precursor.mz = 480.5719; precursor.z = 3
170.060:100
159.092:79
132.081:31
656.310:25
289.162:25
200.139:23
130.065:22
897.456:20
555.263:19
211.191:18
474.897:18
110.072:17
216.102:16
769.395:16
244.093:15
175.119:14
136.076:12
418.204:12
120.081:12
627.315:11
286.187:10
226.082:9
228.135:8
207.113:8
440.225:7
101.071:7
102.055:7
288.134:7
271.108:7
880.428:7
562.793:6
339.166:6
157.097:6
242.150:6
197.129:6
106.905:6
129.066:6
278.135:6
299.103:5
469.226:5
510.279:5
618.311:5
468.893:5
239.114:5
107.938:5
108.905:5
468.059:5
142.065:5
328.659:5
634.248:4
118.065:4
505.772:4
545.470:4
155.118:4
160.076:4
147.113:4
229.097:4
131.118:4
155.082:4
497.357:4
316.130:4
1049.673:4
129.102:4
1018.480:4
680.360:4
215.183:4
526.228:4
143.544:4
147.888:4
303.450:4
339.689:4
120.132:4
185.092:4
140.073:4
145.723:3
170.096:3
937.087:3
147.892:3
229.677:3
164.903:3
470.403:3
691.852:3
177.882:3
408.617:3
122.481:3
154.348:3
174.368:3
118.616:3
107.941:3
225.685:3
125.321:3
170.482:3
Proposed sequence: WENIQLTHENR - 0.99
Modified residues: none
Monoisotopic mass: 1438.6953 Da
Precursor mass error: -1.0 ppm
Matched intensity: 39%
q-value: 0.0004
Organism: Escherichia coli
Observed mass: 1438.694 Da
Residues the ladder does not order: none
Assigned peaks:
159.09,Imm-W
656.31,y5
289.16,y2
897.46,y7
555.26,y4
474.90,precursor-NH3³⁺
110.07,Imm-H
769.40,y6
175.12,y1
418.20,y3
627.32,y10²⁺
440.23,y7-H2O²⁺
101.07,Imm-Q
102.06,Imm-E
288.13,a2
880.43,y7-NH3
562.79,y9²⁺
278.14,y4²⁺
618.31,y10-H2O²⁺
328.66,y5²⁺
505.77,y8²⁺
316.13,b2
526.23,b4-NH3

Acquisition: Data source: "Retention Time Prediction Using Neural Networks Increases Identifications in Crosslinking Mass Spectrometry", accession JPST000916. The sample analysed here came from Escherichia coli. Sample details: strain: K-12 BW25113; material: cell lysate (soluble high molecular weight proteome); treatment: crosslinked with disuccinimidyl suberate; extract: SEC fractions pooled, SCX and hSAX fractionation; fraction: SCX 18, hSAX 10. The sample was digested using trypsin. Data acquired on Q Exactive.